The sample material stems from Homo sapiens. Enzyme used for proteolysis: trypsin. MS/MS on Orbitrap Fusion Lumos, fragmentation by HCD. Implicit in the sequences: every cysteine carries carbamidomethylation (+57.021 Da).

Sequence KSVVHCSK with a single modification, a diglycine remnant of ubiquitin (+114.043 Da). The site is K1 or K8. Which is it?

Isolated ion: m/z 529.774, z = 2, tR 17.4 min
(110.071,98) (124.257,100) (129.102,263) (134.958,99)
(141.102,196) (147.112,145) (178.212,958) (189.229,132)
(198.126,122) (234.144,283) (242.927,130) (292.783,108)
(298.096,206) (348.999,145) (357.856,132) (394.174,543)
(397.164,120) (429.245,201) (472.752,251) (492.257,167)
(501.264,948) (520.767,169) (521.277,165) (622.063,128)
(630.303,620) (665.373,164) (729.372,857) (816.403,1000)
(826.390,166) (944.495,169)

The modification is placed on K1, which gives K[GG]SVVHCSK. K1, not K8, is consistent with y5 at 630.303, y6 at 729.372 and y7 at 816.403.

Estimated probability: 0.99
Ion assignments:
* 110.071 = H immonium
* 129.102 = y1-H2O
* 147.112 = y1
* 234.144 = y2
* 298.096 = int HC
* 394.174 = y3
* 397.164 = int VHC
* 429.245 = b3
* 520.767 = precursor-H2O++
* 630.303 = y5
* 665.373 = b5
* 729.372 = y6
* 816.403 = y7